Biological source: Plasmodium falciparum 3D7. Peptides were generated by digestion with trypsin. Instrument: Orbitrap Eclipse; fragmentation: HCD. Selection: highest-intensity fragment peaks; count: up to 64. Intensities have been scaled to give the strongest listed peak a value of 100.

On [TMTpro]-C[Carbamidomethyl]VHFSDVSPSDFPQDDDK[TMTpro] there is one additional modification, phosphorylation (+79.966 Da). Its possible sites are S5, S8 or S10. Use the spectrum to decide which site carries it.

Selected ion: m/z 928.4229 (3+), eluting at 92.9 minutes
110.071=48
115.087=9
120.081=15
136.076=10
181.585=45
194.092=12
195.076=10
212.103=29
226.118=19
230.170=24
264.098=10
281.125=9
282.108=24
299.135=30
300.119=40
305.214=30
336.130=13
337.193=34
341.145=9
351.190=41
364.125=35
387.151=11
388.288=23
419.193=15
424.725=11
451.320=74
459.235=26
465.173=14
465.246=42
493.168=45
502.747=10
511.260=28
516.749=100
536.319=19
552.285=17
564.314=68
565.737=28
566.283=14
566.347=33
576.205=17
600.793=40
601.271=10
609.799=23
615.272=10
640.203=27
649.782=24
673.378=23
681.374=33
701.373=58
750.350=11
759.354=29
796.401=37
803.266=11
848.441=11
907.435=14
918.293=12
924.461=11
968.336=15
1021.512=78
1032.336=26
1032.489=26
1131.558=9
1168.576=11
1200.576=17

The site that agrees with b6 2+ at 565.737 and b7 2+ at 615.272 is S5 and not S8. Take b6 2+ at 565.737 and b7 2+ at 615.272: this evidence fits S5 and not S10. Site: S5. Peptide: [TMTpro]-C[Carbamidomethyl]VHFS[Phospho]DVSPSDFPQDDDK[TMTpro].

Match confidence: almost certain, 99%
Interpreted peaks:
110.071	H immonium
120.081	F immonium
226.118	int. PQ
282.108	int. PSD-H2O
300.119	int. PSD
305.214	tag ion
341.145	int. PQD
351.190	b3 2+
387.151	int. SPSD
424.725	b4 2+
451.320	y1
459.235	b5-H3PO4 2+
465.246	b1
502.747	y6-NH3 2+
511.260	y6 2+
516.749	b6-H3PO4 2+
536.319	a2
564.314	b2
565.737	b6 2+
566.283	b7-H3PO4 2+
566.347	y2
609.799	b8-H3PO4 2+
615.272	b7 2+
649.782	b8-H2O 2+
673.378	a3
681.374	y3
701.373	b3
759.354	b11-H3PO4 2+
796.401	y4
848.441	b4
907.435	y5-NH3
924.461	y5
1021.512	y6
1032.489	b6-H3PO4
1131.558	b7-H3PO4
1168.576	y7